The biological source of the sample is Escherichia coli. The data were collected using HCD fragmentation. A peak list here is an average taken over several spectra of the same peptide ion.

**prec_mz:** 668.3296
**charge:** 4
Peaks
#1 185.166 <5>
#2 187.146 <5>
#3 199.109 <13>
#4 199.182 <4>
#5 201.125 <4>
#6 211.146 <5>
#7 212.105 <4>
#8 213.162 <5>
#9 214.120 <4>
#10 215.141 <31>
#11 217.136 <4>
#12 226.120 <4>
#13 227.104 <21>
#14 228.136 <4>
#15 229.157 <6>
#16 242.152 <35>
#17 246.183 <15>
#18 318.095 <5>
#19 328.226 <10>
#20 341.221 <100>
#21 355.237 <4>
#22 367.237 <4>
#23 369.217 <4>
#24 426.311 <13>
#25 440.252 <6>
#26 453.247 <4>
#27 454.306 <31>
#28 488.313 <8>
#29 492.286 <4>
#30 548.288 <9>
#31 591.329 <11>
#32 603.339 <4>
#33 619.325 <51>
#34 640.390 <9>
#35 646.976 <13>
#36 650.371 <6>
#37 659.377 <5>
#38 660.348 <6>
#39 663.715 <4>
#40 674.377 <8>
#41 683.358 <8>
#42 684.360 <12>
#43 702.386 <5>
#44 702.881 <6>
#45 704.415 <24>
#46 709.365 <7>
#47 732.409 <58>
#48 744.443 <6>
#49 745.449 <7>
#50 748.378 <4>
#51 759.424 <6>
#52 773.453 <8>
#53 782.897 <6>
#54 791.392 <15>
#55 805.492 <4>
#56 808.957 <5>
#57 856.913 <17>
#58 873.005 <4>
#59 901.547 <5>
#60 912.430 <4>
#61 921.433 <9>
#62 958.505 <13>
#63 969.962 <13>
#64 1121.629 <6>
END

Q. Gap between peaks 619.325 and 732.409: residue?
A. Taking the difference yields 113.084, in agreement with leucine or isoleucine (L/I), residue mass 113.084.

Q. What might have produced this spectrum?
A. DRIYALPEMSEEDGYKVADLEVK - almost certain

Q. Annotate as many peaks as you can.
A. y(2)-NH3 = 229.16, y(2) = 246.18, y(4) = 488.31, b(4) = 548.29, a(5) = 591.33, y(5) = 603.34, b(5) = 619.33, y(17)³⁺ = 646.98, y(6) = 674.38, y(12)²⁺ = 683.36, a(6) = 704.42, b(6) = 732.41, y(7) = 773.45, y(14)²⁺ = 791.39, y(15)²⁺ = 856.91, y(8) = 901.55, y(16)-H2O²⁺ = 912.43, y(16)²⁺ = 921.43, b(8) = 958.51, y(17)²⁺ = 969.96, y(10) = 1121.63

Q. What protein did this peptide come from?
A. Probable ATP-binding protein YbiT (ybiT, P0A9U3), residues 100 to 122.

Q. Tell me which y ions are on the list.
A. y2, y4, y5, y6, y7, y8, y10, y12, y14, y15, y16 and y17.